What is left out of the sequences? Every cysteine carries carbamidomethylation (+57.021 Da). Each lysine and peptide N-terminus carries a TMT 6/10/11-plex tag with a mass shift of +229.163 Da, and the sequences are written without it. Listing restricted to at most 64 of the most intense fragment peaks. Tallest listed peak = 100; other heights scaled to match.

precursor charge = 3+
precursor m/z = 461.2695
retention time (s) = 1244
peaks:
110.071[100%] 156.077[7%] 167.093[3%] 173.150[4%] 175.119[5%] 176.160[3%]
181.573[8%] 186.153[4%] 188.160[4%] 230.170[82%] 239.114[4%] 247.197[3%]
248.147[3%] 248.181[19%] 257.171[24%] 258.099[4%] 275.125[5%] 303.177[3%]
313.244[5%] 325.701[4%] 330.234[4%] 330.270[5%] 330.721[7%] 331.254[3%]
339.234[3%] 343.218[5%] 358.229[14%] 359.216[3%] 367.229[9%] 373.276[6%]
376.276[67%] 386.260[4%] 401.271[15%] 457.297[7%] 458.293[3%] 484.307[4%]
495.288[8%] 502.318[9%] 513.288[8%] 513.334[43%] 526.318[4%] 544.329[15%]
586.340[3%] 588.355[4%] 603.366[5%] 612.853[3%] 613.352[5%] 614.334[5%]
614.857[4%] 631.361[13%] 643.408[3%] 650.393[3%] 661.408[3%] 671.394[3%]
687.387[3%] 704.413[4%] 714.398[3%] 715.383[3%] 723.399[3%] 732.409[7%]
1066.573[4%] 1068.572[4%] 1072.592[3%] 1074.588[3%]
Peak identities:
110.071,imm. H
230.170,tag ion
239.114,internal-HT
257.171,y2²⁺
330.234,a1
358.229,b1
376.276,y1
457.297,b2
513.334,y2
526.318,b3-H2O
544.329,b3
603.366,a4
613.352,b4-H2O
614.334,b4-NH3
631.361,b4
Hits:
* QVSSHTHK (prob. 50%)
* QVSHSTHK (prob. 25%)
Two adjacent residues could be the other way round.
Measured neutral mass: 1380.787 Da

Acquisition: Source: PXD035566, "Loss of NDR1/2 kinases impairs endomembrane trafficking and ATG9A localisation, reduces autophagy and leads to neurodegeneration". The sample derives from Mus musculus. Experimental condition: strain: C57BL/6J background; material: hippocampus; time: postnatal day 20; extract: total proteome (phospho-enrichment flow-through), high-pH reversed-phase fraction; tmt mix: 5 control and 5 Ndr1/2 double knockout hippocampi; fraction: high-pH fraction 4. Digested with trypsin. Run on Orbitrap Eclipse, fragmented with HCD.